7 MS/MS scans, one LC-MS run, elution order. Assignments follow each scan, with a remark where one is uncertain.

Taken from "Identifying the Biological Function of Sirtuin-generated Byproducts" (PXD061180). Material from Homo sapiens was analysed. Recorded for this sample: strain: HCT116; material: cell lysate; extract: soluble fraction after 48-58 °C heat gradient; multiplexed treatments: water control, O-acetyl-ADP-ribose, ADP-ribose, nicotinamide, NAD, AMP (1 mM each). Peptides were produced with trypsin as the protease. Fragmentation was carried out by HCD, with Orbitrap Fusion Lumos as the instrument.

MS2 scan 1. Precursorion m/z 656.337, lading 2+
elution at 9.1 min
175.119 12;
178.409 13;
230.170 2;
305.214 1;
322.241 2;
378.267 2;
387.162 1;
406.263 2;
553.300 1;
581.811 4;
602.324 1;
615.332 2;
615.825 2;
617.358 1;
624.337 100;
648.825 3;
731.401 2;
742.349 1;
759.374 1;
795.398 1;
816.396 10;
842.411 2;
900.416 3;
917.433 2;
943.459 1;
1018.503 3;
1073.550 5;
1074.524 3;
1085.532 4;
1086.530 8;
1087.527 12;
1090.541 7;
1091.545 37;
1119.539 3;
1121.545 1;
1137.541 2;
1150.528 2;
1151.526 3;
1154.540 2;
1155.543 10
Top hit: [+304.2071]-TM[+15.9949]QNLNDR
Probability: 0.65
Precursor neutral mass: 1310.659 Da
Peak annotations: 624.34 [precursor-CH4SO^2], 175.12 [y1], 1073.55 [b7-CH4SO], 1119.54 [b7-H2O], 731.40 [b4-CH4SO], 842.41 [y7-CH4SO], 378.27 [a1], 1137.54 [b7], 406.26 [b1], 305.21 [whole tag], 387.16 [y3-NH3], 759.37 [y6], 795.40 [b4], 617.36 [b3-CH4SO], 553.30 [b2], 742.35 [y6-NH3]

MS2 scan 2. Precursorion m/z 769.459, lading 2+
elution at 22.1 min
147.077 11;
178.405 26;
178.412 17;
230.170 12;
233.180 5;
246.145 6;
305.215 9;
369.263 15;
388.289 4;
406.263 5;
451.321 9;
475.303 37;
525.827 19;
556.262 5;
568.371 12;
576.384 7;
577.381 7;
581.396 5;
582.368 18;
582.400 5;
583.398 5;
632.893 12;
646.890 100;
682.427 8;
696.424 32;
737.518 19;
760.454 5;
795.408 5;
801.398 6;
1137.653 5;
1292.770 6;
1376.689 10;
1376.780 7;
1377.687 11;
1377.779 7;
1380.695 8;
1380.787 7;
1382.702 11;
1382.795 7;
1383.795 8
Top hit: [+304.2071]-K[+304.2071]PDTIEVQ
Probability: 0.98
Monoisotopic mass: 1536.9009 Da
Bond coverage: 5 of 7
Precursor neutral mass: 1536.903 Da
Specificity: one end was not made by the enzyme
Stretches of unproven order: P2-T4
Peak annotations: 646.89 [b6^2], 696.42 [b7^2], 525.83 [b4^2], 737.52 [b1], 582.37 [b5^2], 147.08 [y1], 305.22 [whole tag], 246.15 [y2], 1292.77 [b6], 801.40 [y7], 556.26 [PDTIE internal], 760.45 [precursor-H2O^2]

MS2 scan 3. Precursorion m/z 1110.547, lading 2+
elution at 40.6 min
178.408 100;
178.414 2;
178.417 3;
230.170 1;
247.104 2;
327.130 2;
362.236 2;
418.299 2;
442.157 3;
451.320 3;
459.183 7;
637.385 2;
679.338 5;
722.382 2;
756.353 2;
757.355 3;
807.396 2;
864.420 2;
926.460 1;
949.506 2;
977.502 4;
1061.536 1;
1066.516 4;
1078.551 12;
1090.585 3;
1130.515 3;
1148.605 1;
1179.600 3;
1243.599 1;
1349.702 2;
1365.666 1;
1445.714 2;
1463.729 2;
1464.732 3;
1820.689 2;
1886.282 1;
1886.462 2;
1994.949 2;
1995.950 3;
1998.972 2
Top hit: [+304.2071]-GW[+15.9949]DQGLLGM[+15.9949]C[+57.0215]EGEK[+304.2071]
Probability: 0.40
Precursor neutral mass: 2219.079 Da
Peak annotations: 1078.55 [precursor-CH4SO^2], 679.34 [b3], 977.50 [b6], 1066.52 [y7-CH4SO], 1090.59 [b7], 451.32 [y1], 1130.52 [y7], 1179.60 [y8-CH4SO], 637.39 [y3], 362.24 [b1], 949.51 [a6], 807.40 [b4], 864.42 [b5], 1349.70 [y10-CH4SO], 926.46 [y5], 1243.60 [y8]

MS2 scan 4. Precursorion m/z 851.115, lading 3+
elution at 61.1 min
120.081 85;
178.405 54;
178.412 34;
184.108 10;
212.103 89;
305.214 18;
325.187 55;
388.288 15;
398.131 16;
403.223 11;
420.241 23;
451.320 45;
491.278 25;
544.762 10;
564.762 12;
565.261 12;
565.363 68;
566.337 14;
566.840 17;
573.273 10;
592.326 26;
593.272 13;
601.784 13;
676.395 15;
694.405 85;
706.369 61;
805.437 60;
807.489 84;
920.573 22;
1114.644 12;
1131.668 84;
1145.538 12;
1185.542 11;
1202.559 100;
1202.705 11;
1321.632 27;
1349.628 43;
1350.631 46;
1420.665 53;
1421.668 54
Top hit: [+304.2071]-DATNVGD[-18.0106]EGGFAPNILENK[+304.2071]
Probability: 0.55
Alternative assignments: [+304.2071]-DATNVGDE[-18.0106]GGFAPNILENK[+304.2071] - 0.30
Same sequence; the site is what is uncertain.
Protein match: Alpha-enolase (ENO1, P06733)
Precursor neutral mass: 2550.323 Da
Peak annotations, taking the likeliest candidate: 1202.56 [b10], 212.10 [PN internal], 694.41 [y3], 120.08 [immonium F], 1131.67 [y7], 807.49 [y4], 565.36 [y2], 706.37 [b4], 805.44 [b5], 325.19 [PNI internal], 1421.67 [b12 M+1], 1420.67 [b12], 1350.63 [b11 M+1], 451.32 [y1], 1349.63 [b11], 1321.63 [a11], 592.33 [b3], 491.28 [b2], 420.24 [b1], 920.57 [y5], 305.21 [whole tag], 566.84 [y7^2 M+1], 676.40 [y3-H2O], 566.34 [y7^2], 1114.64 [y7-NH3], 1145.54 [b9], 1202.71 [y8], 1185.54 [b10-NH3], 184.11 [PN-CO internal]

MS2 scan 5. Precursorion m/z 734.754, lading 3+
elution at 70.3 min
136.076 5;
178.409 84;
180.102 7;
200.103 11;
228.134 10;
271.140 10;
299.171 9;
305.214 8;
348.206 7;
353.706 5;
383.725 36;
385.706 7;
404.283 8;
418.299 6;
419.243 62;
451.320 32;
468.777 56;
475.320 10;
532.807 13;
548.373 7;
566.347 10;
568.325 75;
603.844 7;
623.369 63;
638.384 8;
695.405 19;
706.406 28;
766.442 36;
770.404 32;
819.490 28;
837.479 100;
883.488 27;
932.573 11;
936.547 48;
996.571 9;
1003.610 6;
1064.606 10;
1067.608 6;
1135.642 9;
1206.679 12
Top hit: [+304.2071]-VAYGAAVQAAILM[+15.9949]GDK[+304.2071]
Probability: 0.99
Monoisotopic mass: 2201.2375 Da
Bond coverage: 15 of 15
Precursor neutral mass: 2201.240 Da
Specificity: one end was not made by the enzyme
Stretches of unproven order: none
Peak annotations: 837.48 [b6], 623.37 [y3], 936.55 [b7], 766.44 [b5], 451.32 [y1], 770.40 [y4], 819.49 [y5-CH4SO], 706.41 [y4-CH4SO], 883.49 [y5], 695.41 [b4], 1206.68 [b10], 200.10 [QA internal], 932.57 [y6-CH4SO], 271.14 [QAA internal], 475.32 [b2], 228.13 [VQ internal], 566.35 [y2], 1064.61 [b8], 1135.64 [b9], 299.17 [AVQ internal], 996.57 [y6], 638.38 [b3], 305.21 [whole tag], 404.28 [b1], 385.71 [y4^2], 1003.61 [y7-CH4SO], 1067.61 [y7], 136.08 [immonium Y], 353.71 [y4-CH4SO^2]

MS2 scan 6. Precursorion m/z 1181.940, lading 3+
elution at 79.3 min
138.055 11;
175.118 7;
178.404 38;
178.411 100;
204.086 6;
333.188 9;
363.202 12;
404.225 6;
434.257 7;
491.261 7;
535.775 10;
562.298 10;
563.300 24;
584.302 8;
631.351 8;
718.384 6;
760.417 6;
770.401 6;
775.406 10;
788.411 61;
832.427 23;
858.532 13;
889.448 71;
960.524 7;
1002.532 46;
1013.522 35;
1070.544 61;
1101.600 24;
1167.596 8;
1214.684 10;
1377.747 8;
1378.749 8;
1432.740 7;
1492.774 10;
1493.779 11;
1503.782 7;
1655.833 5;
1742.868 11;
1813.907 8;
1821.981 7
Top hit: [+304.2071]-Q[+0.9840]EPQPQGPPPAAGAVASYDYLVIGGGSGGLASAR
Probability: 0.99
Monoisotopic mass: 3542.7966 Da
Bond coverage: 24 of 33
Protein match: Glutathione reductase, mitochondrial (GSR, P00390)
Precursor neutral mass: 3542.798 Da
Stretches of unproven order: P3-Q4, P5-Q6, P9-A11, G13-V15, G28-L30, S32-A33
Peak annotations: 889.45 [y11], 788.41 [b4], 1070.54 [b7], 1002.53 [y12], 1013.52 [b6], 563.30 [b2], 1101.60 [y13], 832.43 [y10], 363.20 [PPPA internal], 1493.78 [y16 M+1], 1742.87 [y18], 1492.77 [y16], 775.41 [y9], 1214.68 [y14], 333.19 [y3], 631.35 [y7], 1378.75 [y15 M+1], 1377.75 [y15], 1167.60 [b8], 1813.91 [y19], 1503.78 [b12], 175.12 [y1], 434.26 [b1], 1432.74 [b11], 491.26 [PPPAAG internal], 760.42 [a4], 718.38 [y8], 770.40 [b4-H2O], 404.23 [y4], 1655.83 [y17]

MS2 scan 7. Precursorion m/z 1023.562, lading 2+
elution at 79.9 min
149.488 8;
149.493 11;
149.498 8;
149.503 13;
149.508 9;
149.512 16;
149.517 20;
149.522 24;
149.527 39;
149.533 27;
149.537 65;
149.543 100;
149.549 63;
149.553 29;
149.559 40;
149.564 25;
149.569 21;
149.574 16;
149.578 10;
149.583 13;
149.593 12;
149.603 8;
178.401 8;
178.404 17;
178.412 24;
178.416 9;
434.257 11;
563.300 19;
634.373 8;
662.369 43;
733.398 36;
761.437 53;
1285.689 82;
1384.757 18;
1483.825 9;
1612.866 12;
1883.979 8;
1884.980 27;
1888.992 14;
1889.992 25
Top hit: [+304.2071]-EEVVPNVIEPSFGLGR
Probability: 0.90
Monoisotopic mass: 2045.1118 Da
Bond coverage: 5 of 15
Protein match: Glycine--tRNA ligase (GARS1, P41250)
Precursor neutral mass: 2045.109 Da
Specificity: one end was not made by the enzyme
Stretches of unproven order: P5-E9, P10-R16
Peak annotations: 1285.69 [y12], 761.44 [b4], 662.37 [b3], 733.40 [y7], 563.30 [b2], 1384.76 [y13], 1612.87 [y15], 434.26 [b1], 1483.83 [y14], 634.37 [a3]